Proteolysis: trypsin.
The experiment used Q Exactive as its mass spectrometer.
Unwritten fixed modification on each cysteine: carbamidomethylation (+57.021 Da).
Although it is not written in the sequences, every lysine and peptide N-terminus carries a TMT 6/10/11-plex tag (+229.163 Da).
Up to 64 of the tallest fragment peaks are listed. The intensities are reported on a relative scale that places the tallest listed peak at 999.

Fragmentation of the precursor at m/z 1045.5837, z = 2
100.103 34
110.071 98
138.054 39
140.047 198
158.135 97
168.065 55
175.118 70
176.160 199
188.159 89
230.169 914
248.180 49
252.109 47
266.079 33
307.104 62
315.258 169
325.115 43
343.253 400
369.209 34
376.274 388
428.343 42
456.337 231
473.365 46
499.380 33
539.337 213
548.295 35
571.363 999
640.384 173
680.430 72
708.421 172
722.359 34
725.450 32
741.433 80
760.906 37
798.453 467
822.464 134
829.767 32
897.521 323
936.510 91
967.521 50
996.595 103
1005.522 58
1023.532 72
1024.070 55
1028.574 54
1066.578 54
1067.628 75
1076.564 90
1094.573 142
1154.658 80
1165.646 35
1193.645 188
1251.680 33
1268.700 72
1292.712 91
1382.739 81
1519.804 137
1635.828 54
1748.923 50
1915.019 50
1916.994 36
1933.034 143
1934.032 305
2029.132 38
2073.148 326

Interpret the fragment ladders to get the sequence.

The precursor's neutral mass is 2089.153 Da, given m/z 1045.5837 and charge 2+.

We read the y series from the C-terminus, starting from water plus a proton (19.018):
y1 376.274: +357.256 = K(+229.16)
y2 539.337: +163.063 = Y
y3 640.384: +101.047 = T
y4 741.433: +101.049 = T
y5 798.453: +57.020 = G
y6 897.521: +99.068 = V
y7 996.595: +99.074 = V
y8 1067.628: +71.033 = A
y9 1154.658: +87.030 = S
y10 1268.700: +114.042 = N
y11 1382.739: +114.039 = N
y12 1519.804: +137.065 = H
The whole peptide (MH+) lies 570.36 above the last y ion, matching a gap of unknown composition

b series, N-terminal residue first, counted from a proton (1.007):
b1 343.253: +342.246 = L/I with the terminal +229.16
b2 456.337: +113.084 = L/I
b3 571.363: +115.026 = D
b4 708.421: +137.058 = H
b5 822.464: +114.043 = N
b6 936.510: +114.046 = N
b7 1023.532: +87.022 = S
b8 1094.573: +71.041 = A
b9 1193.645: +99.072 = V
b10 1292.712: +99.067 = V

The matching sequence is LLDHNNSAVVGTTYK, which has a calculated mass of 2089.157 Da. The ladders do not distinguish L from I.

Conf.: 99%
Interpreted peaks:
- imm(H), 110.071
- intact tag, 230.169
- int. HN, 252.109
- a1, 315.258
- b1, 343.253
- y1, 376.274
- a2, 428.343
- b2, 456.337
- y2, 539.337
- b3, 571.363
- y3, 640.384
- a4, 680.430
- b4, 708.421
- y4, 741.433
- y5, 798.453
- b5, 822.464
- y6, 897.521
- b6, 936.510
- y7, 996.595
- b7-18, 1005.522
- b7, 1023.532
- a8, 1066.578
- y8, 1067.628
- b8-18, 1076.564
- b8, 1094.573
- y9, 1154.658
- a9, 1165.646
- b9, 1193.645
- y10-17, 1251.680
- y10, 1268.700
- b10, 1292.712
- y11, 1382.739
- y12, 1519.804